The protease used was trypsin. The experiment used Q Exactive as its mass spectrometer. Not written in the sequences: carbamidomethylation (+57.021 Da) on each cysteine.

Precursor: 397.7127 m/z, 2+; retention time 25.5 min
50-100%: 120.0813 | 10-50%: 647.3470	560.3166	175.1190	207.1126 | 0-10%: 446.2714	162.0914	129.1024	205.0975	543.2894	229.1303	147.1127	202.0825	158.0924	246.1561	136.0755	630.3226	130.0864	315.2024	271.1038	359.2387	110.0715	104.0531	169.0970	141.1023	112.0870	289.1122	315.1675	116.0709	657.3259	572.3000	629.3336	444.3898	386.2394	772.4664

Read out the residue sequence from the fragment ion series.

Given a precursor m/z of 397.7127 and a charge of 2+, the neutral mass equals 793.411 Da.

With water plus a proton (19.018) as the starting point, the y ladder from the C-terminus reads:
y1 175.1190: +156.1012 = R
y2 246.1561: +71.0371 = A
y3 359.2387: +113.0826 = L/I
y4 446.2714: +87.0327 = S
y5 560.3166: +114.0452 = N
y6 647.3470: +87.0304 = S
Delta (MH+ - last y): 147.07 = F

The matching sequence is FSNSLAR, which has a calculated mass of 793.408 Da. Note that the steps do not separate L from I.

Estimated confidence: 99%
What each peak is: 112.0870 [immonium R-NH3], 120.0813 [immonium F], 158.0924 [y1-NH3+], 175.1190 [y1+], 202.0825 [int SN], 207.1126 [a2+], 229.1303 [y2-NH3+], 246.1561 [y2+], 271.1038 [int SNS-H2O], 289.1122 [int SNS], 315.1675 [int NSL], 359.2387 [y3+], 446.2714 [y4+], 543.2894 [y5-NH3+], 560.3166 [y5+], 629.3336 [y6-H2O+], 630.3226 [y6-NH3+], 647.3470 [y6+]